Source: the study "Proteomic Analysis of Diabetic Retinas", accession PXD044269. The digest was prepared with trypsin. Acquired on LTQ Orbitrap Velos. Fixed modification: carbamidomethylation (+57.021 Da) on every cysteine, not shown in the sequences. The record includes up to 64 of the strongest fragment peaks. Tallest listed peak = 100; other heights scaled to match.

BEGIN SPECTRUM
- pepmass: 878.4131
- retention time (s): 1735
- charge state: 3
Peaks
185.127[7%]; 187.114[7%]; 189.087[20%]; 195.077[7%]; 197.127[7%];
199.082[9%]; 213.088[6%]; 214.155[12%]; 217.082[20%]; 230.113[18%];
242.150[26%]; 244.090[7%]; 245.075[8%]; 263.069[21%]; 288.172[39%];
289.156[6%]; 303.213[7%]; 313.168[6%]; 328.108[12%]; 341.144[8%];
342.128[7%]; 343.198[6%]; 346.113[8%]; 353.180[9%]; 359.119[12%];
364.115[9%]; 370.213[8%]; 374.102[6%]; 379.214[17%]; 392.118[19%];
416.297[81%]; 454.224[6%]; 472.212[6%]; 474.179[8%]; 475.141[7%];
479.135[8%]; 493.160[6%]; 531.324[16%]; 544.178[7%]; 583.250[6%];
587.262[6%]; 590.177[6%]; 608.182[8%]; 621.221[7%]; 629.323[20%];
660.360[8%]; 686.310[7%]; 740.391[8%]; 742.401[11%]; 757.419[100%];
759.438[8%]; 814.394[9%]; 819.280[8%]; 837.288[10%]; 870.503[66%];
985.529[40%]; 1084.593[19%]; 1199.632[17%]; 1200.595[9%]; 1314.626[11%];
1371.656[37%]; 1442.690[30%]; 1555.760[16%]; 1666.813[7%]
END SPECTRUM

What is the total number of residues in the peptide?
Number of residues: 23.

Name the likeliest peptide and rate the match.
SEM[+15.9949]DETQIQLAGDDVDLPEDLRK 0.99

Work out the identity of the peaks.
int. LA at 185.127, a2 at 189.087, int. QI-CO at 214.155, b2 at 217.082, int. TQ at 230.113, int. QI at 242.150, int. AGD at 244.090, int. DE at 245.075, int. M[+15.9949]D at 263.069, y2 at 303.213, int. PED at 342.128, int. TQI at 343.198, b3-H2O at 346.113, int. AGDD at 359.119, b3 at 364.115, y6-H2O++ at 370.213, y6++ at 379.214, y3 at 416.297, int. DETQ at 474.179, b4 at 479.135, int. M[+15.9949]DET at 493.160, y4 at 531.324, b5-H2O at 590.177, b5 at 608.182, y5 at 660.360, y6-NH3 at 740.391, y6 at 757.419, b7-H2O at 819.280, b7 at 837.288, y7 at 870.503, y8 at 985.529, y9 at 1084.593, y10 at 1199.632, y12 at 1371.656, y13 at 1442.690, y15-NH3 at 1666.813

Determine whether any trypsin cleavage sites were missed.
The sequence shows 1: after R22.

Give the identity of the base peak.
m/z 757.419 is y6: the last 6 residues (PEDLRK), charge 1+.